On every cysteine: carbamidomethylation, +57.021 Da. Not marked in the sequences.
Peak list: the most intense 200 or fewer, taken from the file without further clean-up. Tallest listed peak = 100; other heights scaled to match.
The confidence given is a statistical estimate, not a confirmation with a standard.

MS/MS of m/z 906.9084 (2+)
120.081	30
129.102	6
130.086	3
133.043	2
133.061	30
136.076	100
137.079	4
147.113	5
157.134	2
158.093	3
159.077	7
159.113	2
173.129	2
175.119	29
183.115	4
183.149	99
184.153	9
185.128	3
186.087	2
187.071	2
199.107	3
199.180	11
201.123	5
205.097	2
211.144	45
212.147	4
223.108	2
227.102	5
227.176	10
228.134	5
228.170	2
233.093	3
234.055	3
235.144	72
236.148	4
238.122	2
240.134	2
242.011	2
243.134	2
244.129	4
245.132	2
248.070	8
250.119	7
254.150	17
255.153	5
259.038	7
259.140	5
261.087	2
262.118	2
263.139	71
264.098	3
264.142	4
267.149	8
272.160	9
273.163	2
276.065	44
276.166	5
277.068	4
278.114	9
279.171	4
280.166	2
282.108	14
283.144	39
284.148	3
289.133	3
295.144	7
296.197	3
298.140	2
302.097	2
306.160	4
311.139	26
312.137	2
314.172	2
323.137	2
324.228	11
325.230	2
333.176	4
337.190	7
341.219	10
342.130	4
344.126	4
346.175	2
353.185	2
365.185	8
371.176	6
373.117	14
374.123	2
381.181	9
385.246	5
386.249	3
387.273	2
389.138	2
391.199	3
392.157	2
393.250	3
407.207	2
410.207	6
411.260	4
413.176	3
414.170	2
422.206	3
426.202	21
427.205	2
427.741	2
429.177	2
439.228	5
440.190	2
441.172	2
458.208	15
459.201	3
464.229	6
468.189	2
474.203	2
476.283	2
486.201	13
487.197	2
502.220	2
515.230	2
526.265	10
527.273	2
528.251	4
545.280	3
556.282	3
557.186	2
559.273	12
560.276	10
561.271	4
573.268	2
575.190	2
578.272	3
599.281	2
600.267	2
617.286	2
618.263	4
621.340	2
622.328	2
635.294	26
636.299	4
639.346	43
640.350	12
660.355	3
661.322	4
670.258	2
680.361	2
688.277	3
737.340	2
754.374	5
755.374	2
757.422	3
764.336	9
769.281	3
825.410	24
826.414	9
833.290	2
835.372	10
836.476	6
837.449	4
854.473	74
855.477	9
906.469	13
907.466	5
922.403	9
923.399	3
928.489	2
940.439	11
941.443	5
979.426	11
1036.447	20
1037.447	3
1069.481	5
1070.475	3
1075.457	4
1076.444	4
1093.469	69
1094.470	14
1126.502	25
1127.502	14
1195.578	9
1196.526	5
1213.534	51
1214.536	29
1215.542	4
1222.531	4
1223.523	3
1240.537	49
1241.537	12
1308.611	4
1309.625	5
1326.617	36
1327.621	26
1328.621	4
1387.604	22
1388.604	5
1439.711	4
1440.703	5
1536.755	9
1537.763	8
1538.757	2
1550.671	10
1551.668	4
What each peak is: 175.119 = y1; 306.160 = y2; 407.207 = y3; 464.229 = y4; 578.272 = y5; 635.294 = y6; 764.336 = y7; 835.372 = y8; 922.403 = y9; 979.426 = y10; 1036.447 = y11; 1093.469 = y12; 1240.537 = y13; 1387.604 = y14; 1550.671 = y15; 263.139 = b2; 426.202 = b3; 573.268 = b4; 158.093 = y1-NH3; 289.133 = y2-NH3; 617.286 = y6-H2O; 618.263 = y6-NH3; 1075.457 = y12-H2O; 1076.444 = y12-NH3; 1222.531 = y13-H2O; 235.144 = a2; 545.280 = a4; 262.118 = int(FGG); 410.207 = int(VYF); 458.208 = int(YFF); 515.230 = int(YFFG); 120.081 = F immonium; 136.076 = Y immonium; 137.079 = Y immonium 13C; 236.148 = a2 13C; 264.142 = b2 13C; 427.205 = b3 13C; 636.299 = y6 13C; 923.399 = y9 13C; 1037.447 = y11 13C; 1094.470 = y12 13C; 1241.537 = y13 13C; 1388.604 = y14 13C; 1551.668 = y15 13C
Best hit: YVYFFGGGSAEGNGTMR
Estimated confidence: 99%
Mass error: +4.7 ppm; Intensity explained: 35%; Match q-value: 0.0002; Protein match: Pyruvate, phosphate dikinase (ppdK, Q73MK7); Species: Treponema denticola; Observed mass: 1811.802 Da
Apparently also in the isolation window: ASIIIEAANGPITPEADK (2+, m/z 905.49): 147.113 = y1; 159.077 = b2; 272.160 = b3; 333.176 = y3; 385.246 = b4; 559.273 = y5

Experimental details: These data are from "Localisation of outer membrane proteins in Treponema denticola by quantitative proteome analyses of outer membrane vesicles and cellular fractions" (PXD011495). Biological source: Treponema denticola ATCC 35405. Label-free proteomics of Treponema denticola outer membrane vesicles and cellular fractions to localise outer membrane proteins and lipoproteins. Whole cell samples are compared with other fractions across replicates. Sample details: strain: ATCC 35405. Peptides were generated by digestion with trypsin. What were the spectra measured on? Q Exactive.